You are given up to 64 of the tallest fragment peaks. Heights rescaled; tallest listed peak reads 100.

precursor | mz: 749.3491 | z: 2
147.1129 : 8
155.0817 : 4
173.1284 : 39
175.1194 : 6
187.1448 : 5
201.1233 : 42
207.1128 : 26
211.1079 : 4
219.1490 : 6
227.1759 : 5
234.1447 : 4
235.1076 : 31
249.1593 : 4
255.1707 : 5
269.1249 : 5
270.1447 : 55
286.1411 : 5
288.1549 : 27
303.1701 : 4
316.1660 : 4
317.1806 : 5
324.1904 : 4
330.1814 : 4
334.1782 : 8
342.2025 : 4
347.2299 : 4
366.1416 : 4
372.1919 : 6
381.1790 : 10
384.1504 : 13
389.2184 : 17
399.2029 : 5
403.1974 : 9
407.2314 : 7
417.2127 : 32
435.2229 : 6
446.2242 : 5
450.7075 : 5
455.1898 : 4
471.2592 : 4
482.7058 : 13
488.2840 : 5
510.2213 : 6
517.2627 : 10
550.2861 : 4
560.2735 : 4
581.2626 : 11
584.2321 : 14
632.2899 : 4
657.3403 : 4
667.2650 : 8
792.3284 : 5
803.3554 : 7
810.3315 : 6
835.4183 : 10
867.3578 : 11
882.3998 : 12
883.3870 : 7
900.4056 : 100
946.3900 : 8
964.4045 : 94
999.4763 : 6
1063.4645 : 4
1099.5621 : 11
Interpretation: SLSFVPGNDAEM(ox)SK
P(correct): 0.99
Close rivals: nothing close
Modified residues: oxidation on M12 | Chemical formula: C63H100N16O24S | Calculated monoisotopic mass: 1496.6817 Da | Matched intensity: 78% | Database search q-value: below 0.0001 | Source protein: AT-rich interactive domain-containing protein 1B (ARID1B, Q8NFD5) | Measured neutral mass: 1496.684 Da | Stretches of unproven order: S1-L2, N8-D9
Identified fragments: 147.11 [y1]; 234.14 [y2]; 381.18 [y3]; 510.22 [y4]; 581.26 [y5]; 810.33 [y7]; 867.36 [y8]; 964.40 [y9]; 482.71 [y9++]; 1063.46 [y10]; 201.12 [b2]; 288.15 [b3]; 435.22 [b4]; 317.18 [y3-CH4SO]; 446.22 [y4-CH4SO]; 517.26 [y5-CH4SO]; 632.29 [y6-CH4SO]; 803.36 [y8-CH4SO]; 946.39 [y9-H2O]; 450.71 [y9-CH4SO++]; 999.48 [y10-CH4SO]; 270.14 [b3-H2O]; 417.21 [b4-H2O]; 900.41 [b9-NH3]; 173.13 [a2]; 407.23 [a4]; 155.08 [int PG]; 207.11 [int SF-CO]; 235.11 [int SF]; 269.12 [int PGN]; 316.17 [int SFV-H2O]; 334.18 [int SFV]; 384.15 [int PGND]; 455.19 [int PGNDA]; 584.23 [int PGNDAE]

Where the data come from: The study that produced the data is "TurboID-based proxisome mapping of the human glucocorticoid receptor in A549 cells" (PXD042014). Derived from Homo sapiens. The sample: strain: A549; material: cells; extract: streptavidin pull-down of biotinylated proteins. Digestion enzyme: trypsin. How were the spectra acquired? On Q Exactive HF, using HCD.